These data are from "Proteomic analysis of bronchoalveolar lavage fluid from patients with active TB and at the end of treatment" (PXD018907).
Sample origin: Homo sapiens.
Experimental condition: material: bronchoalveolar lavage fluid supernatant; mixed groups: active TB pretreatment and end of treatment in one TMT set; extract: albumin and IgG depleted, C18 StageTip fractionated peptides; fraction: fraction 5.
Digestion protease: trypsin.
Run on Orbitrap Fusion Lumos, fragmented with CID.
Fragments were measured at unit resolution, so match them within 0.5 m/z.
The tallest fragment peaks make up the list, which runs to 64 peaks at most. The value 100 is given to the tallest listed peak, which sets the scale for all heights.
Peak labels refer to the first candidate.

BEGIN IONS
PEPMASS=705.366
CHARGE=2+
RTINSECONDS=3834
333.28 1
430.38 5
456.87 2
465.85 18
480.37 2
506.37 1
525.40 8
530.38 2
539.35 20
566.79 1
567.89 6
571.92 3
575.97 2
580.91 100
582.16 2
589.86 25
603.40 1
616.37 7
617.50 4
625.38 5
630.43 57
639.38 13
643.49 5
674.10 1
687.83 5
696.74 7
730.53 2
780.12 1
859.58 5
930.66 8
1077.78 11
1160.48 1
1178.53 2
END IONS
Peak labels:
333.28	y3
480.37	y4
643.49	b3
730.53	b4
859.58	b5
430.38	b5(2+)
930.66	b6
465.85	b6(2+)
1077.78	b7
539.35	b7(2+)
589.86	b8(2+)
639.38	b9(2+)
525.40	y9-H2O(2+)
625.38	b3-H2O
580.91	b8-H2O(2+)
630.43	b9-H2O(2+)
Leading candidate: (tmt)-LYHSEAFTVN (prob. 0.99)
Modifications: a TMT 6/10/11-plex tag on the N-terminus; Formula: C62[13C]4H97N14[15N]O19; Monoisotopic mass: 1408.7190 Da; Intensity explained: 85%; Backbone bonds with an ion: 7 of 9; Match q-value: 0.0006; Protein's organism: Homo sapiens; Precursor neutral mass: 1408.717 Da; Stretches of unproven order: L1-H3